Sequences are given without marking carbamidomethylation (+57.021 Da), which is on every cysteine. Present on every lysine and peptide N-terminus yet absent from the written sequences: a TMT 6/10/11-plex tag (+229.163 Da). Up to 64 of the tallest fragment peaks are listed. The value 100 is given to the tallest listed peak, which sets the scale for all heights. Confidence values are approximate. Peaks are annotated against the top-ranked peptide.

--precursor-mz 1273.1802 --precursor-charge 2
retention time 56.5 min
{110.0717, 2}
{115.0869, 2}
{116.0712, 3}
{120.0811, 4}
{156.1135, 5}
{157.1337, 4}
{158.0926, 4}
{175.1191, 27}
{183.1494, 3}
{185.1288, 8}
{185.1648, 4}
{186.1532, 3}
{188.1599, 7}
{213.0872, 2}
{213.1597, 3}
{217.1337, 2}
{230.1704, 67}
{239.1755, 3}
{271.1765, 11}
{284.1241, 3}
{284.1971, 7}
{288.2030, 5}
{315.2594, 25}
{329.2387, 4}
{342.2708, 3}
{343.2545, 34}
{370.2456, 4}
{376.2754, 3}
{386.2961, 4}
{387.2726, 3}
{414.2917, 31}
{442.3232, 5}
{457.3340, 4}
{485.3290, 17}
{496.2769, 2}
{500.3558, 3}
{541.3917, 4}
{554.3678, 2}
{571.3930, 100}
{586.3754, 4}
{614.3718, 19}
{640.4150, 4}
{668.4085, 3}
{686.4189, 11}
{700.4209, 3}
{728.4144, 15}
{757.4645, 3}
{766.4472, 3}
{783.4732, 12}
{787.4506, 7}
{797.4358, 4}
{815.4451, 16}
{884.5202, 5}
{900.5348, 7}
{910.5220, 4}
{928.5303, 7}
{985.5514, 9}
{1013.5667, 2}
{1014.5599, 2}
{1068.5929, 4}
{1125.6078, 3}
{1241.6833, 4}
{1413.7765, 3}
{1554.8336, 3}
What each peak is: 120.0811: imm(F), 157.1337: internal AL-CO, 158.0926: y1-NH3, 175.1191: y1, 185.1288: internal AL, 185.1648: internal LV-CO, 213.0872: internal PN(deam), 213.1597: internal LV, 230.1704: intact tag, 271.1765: y2-NH3, 284.1241: internal PN(deam)A, 284.1971: internal ALV, 288.2030: y2, 315.2594: a1, 343.2545: b1, 370.2456: y3-NH3, 386.2961: a2, 387.2726: y3, 414.2917: b2, 457.3340: a3, 485.3290: b3, 496.2769: internal PN(deam)ALV, 500.3558: y4, 554.3678: y5-NH3, 571.3930: y5, 586.3754: a4, 614.3718: b4, 686.4189: y6, 700.4209: a5, 728.4144: b5, 766.4472: y7-NH3, 783.4732: y7, 787.4506: a6, 797.4358: b6-H2O, 815.4451: b6, 884.5202: y8, 900.5348: a7, 910.5220: b7-H2O, 928.5303: b7, 985.5514: b8, 1013.5667: y9, 1068.5929: b9-CH4SO, 1125.6078: b10-CH4SO, 1241.6833: y11-H2O, 1413.7765: y13
Rank 1: IAAENSIGM(ox)GPFVETPN(deam)ALVIR
P(correct): 0.99
Modified residues: oxidation on M9 and deamidation on N17
Molecular formula: C110[13C]4H186N27[15N]O35S
Bonds covered: 18 of 21
Protein's organism: Mus musculus
Residues the ladder does not order: G10-V13

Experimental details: The sample analysed here came from Mus musculus. Experimental condition: strain: C57BL/6 background; material: tibialis anterior muscle; health: mixed: healthy and Duchenne muscular dystrophy models; multiplexed genotypes: wild type, mdx, mdx52 (3 mice each); fraction: IEF fraction 13. The sample was digested using trypsin. Mass spectrometer: Q Exactive. Fragmentation method: HCD.